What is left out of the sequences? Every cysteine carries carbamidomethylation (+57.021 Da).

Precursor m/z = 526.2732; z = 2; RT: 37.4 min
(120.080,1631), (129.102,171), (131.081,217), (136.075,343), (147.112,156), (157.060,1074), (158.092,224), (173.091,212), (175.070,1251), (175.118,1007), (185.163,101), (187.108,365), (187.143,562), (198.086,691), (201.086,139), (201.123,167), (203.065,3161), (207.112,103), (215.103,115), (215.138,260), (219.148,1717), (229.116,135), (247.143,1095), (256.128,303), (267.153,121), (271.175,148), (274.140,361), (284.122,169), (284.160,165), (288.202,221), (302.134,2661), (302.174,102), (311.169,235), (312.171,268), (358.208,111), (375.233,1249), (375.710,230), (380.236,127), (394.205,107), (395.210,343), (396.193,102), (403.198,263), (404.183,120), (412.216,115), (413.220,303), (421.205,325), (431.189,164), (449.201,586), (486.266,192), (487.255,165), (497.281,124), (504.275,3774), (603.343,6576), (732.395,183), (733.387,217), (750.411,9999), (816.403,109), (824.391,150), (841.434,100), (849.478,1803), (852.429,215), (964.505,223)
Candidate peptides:
1. SDVFVESLR [confident]
Modifications: none
Error: -2.6 ppm
Backbone bonds with an ion: 8 of 8
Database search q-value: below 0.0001
Source protein: 26S proteasome non-ATPase regulatory subunit 2 (rpn-1, Q9GZH5)
Species: Caenorhabditis elegans
Order not fixed by the main ion series: none
Assigned peaks: 175.12 is y1 +R | 288.20 is y2 +L | 375.23 is y3 +S | 504.28 is y4 +E | 603.34 is y5 +V | 302.17 is y5^2 | 750.41 is y6 +F | 375.71 is y6^2 | 849.48 is y7 +V | 964.51 is y8 +D | 203.07 is b2 +SD | 302.13 is b3 +V | 449.20 is b4 +F | 158.09 is y1-NH3 | 271.18 is y2-NH3 | 358.21 is y3-NH3 | 486.27 is y4-H2O | 732.40 is y6-H2O | 733.39 is y6-NH3 | 284.12 is b3-H2O | 431.19 is b4-H2O | 175.07 is a2 | 274.14 is a3 | 421.21 is a4 | 187.11 is int(DV-CO) | 201.12 is int(SL) | 215.10 is int(DV) | 219.15 is int(VF-CO) | 229.12 is int(VE) | 247.14 is int(VF) | 120.08 is F immonium

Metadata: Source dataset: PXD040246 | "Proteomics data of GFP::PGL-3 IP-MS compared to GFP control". organism=Caenorhabditis elegans. Conditions of this sample: material: embryos; treatment: heat stress (26 °C); extract: GFP-Trap immunoprecipitation. For digestion, trypsin was used. Peptides were fragmented with HCD and the spectra were recorded on Orbitrap Exploris 480.